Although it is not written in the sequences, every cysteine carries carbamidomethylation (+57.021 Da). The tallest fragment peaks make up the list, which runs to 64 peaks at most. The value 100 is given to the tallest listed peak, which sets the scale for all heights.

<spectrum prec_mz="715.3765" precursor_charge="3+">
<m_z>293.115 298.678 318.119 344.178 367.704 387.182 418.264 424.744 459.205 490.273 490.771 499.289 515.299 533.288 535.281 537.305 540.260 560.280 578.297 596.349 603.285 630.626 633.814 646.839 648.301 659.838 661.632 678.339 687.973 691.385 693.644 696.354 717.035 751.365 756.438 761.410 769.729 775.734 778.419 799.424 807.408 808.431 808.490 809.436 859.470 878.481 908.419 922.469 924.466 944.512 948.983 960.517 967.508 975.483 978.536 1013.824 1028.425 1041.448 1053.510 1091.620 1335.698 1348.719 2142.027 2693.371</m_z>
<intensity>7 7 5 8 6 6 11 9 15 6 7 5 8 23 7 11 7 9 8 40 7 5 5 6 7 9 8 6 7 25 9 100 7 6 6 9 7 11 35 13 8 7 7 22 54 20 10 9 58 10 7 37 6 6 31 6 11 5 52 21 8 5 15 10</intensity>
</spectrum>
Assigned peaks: 418.264 is y4, 533.288 is y5 +N[Deamidated], 696.354 is y6 +Y, 809.436 is y7 +L, 924.466 is y8 +D, 1053.510 is y9 +E, 578.297 is b5, 691.385 is b6 +L, 778.419 is b7 +S, 978.536 is b9 +VT, 1091.620 is b10 +L, 1335.698 is b12 +ED, 948.983 is b17^2+, 678.339 is y6-H2O, 859.470 is b8-H2O, 960.517 is b9-H2O, 537.305 is b10-H2O^2+, 659.838 is b12-NH3^2+, 344.178 is internal-TLE, 459.205 is internal-TLED
Candidate peptides: {"NVVHQLSVTLEDLYN[Deamidated]GITK": "near certain, 99%"}
PTMs: deamidation on N15
Elemental formula: C95H154N24O32
Calculated monoisotopic mass: 2143.1161 Da
Precursor error: -3.9 ppm
Explained intensity: 59%
Backbone bonds with an ion: 11 of 18
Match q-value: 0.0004
Source protein: DnaJ homolog subfamily A member 4 (Dnaja4, Q9JMC3)
Location: 107-125
Species: Mus musculus
Precursor neutral mass: 2143.108 Da
Residues the ladder does not order: N1-Q5, V8-T9, G16-I17, T18-K19

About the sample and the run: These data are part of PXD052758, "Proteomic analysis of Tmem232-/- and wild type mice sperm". Sample: Mus musculus. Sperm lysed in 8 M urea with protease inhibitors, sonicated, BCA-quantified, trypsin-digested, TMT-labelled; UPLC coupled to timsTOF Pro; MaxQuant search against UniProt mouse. Conditions of this sample: material: sperm from caudal epididymis; time: 8 weeks old; multiplexed genotypes: Tmem232 knockout and wild type. The protease here was trypsin. Data acquired on timsTOF Pro. Fragment m/z values are singly charged equivalents where a charge could be assigned, and as recorded otherwise.